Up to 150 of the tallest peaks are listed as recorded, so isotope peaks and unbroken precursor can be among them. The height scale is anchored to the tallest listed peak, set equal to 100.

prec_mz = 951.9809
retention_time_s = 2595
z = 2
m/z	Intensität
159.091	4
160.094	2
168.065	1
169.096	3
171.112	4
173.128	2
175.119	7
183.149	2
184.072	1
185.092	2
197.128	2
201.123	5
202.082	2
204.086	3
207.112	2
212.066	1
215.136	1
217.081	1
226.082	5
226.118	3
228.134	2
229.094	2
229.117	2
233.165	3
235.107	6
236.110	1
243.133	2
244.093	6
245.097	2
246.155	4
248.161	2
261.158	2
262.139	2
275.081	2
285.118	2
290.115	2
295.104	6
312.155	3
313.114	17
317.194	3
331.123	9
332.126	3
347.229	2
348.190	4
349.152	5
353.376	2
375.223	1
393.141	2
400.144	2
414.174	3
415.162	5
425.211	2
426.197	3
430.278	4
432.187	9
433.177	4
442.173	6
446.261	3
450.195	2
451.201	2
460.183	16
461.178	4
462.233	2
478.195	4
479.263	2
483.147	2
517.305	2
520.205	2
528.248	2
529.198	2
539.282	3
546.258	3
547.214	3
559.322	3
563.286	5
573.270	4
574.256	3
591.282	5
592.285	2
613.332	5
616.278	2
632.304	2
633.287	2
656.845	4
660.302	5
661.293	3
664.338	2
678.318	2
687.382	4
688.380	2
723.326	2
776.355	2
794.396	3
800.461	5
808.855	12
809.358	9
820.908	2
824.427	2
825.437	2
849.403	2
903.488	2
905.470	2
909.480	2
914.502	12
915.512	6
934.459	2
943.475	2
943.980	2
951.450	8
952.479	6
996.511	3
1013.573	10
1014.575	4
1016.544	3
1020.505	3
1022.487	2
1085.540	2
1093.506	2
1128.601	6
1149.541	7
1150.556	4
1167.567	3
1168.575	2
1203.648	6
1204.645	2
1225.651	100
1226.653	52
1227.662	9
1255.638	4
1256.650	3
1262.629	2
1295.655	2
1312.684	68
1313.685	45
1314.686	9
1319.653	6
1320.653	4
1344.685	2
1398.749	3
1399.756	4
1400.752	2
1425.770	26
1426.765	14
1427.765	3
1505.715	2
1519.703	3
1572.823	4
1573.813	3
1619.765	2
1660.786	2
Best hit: ENSFLSPDVNLQELAAR, almost certain, 99%
Calculated mass: 1901.9483 Da
Error: -0.6 ppm
Matched intensity: 69%
Bond coverage: 15 of 16
Order taken from the database: E1-N2
Ion assignments: 173.128 = int(LS-CO), 175.119 = y1, 184.072 = int(NS-H2O), 185.092 = int(SP), 201.123 = int(LS), 202.082 = int(NS), 207.112 = int(SF-CO), 226.082 = b2-H2O, 228.134 = int(NL), 233.165 = int(FL-CO), 235.107 = int(SF), 236.110 = int(SF) isotope, 243.133 = int(EL), 244.093 = b2, 245.097 = b2 isotope, 246.155 = y2, 261.158 = int(FL), 312.155 = int(PDV), 313.114 = b3-H2O, 317.194 = y3, 331.123 = b3, 332.126 = b3 isotope, 348.190 = int(SFL), 349.152 = int(NSF), 426.197 = int(PDVN), 430.278 = y4, 450.195 = a4, 460.183 = b4-H2O, 462.233 = int(NSFL), 478.195 = b4, 539.282 = int(PDVNL), 559.322 = y5, 563.286 = a5, 573.270 = b5-H2O, 574.256 = b5-NH3, 591.282 = b5, 592.285 = b5 isotope, 613.332 = y11^2+, 656.845 = y12^2+, 660.302 = b6-H2O, 661.293 = b6-NH3, 678.318 = b6, 687.382 = y6, 688.380 = y6 isotope, 800.461 = y7, 914.502 = y8, 915.512 = y8 isotope, 943.475 = p-NH3^2+, 943.980 = p-NH3^2+ isotope, 1013.573 = y9, 1014.575 = y9 isotope, 1128.601 = y10, 1225.651 = y11, 1226.653 = y11 isotope, 1227.662 = y11 2nd isotope, 1295.655 = y12-NH3, 1312.684 = y12, 1313.685 = y12 isotope, 1314.686 = y12 2nd isotope, 1425.770 = y13, 1426.765 = y13 isotope, 1427.765 = y13 2nd isotope, 1572.823 = y14, 1573.813 = y14 isotope

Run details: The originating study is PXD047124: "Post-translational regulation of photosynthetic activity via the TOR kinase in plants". Material from Nicotiana benthamiana was analysed. Sample conditions: material: leaf; treatment: biotin labelling; time: 30 min; extract: streptavidin enrichment of biotinylated proteins. The protease here was trypsin. Acquisition: HCD on Q Exactive.